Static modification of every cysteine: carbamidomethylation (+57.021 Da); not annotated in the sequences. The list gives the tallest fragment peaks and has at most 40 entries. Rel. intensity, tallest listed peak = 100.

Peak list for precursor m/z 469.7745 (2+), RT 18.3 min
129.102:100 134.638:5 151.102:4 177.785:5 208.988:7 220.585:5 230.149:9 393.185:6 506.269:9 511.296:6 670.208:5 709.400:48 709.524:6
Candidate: KTATFKSR
Match confidence: uncertain
Measured neutral mass: 937.534 Da
Peak labels: 709.400 [y6] | 230.149 [b2]

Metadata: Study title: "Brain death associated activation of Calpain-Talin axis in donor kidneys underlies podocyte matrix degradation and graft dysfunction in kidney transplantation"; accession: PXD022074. Taxonomy: Homo sapiens. Recorded for this sample: run type: fraction series; material: kidney cortex biopsy, pooled; fraction: gel slice 21. Peptides were generated by digestion with trypsin. Spectra from Q Exactive HF.